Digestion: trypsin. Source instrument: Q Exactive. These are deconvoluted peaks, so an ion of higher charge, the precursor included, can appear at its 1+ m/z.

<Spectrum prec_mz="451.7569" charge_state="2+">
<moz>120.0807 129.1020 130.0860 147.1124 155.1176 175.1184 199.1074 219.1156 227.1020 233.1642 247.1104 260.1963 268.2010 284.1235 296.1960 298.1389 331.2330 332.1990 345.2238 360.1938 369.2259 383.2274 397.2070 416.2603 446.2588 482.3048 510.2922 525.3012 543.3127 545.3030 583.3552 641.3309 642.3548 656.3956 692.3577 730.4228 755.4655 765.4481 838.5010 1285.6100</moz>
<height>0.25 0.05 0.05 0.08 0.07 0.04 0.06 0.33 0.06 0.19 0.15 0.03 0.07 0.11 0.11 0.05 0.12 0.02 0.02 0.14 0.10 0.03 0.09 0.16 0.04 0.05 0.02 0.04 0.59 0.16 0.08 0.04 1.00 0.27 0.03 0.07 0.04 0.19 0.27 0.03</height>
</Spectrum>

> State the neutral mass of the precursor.
901.499 Da, i.e. (m/z − 1.00728) × 2.

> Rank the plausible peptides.
#1 M[Oxidation]VIPDALK [90%]

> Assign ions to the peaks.
y(1): 147.1124
y(2): 260.1963
y(3): 331.2330
y(4): 446.2588
y(5): 543.3127
y(6): 656.3956
y(7): 755.4655
b(2): 247.1104
b(3): 360.1938
y(1)-H2O: 129.1020
y(1)-NH3: 130.0860
y(5)-H2O: 525.3012
b(3)-CH4SO: 296.1960
a(2): 219.1156
a(3): 332.1990
int. PDA: 284.1235
int. IPDA: 397.2070

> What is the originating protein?
Large ribosomal subunit protein uL13y (RPL13AB, Q9LRX8), residues 123 to 130 (not unique: other genes encoding it, 4).

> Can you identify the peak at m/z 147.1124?
m/z 147.1124, ion y(1), the last residue (K), charge 1+.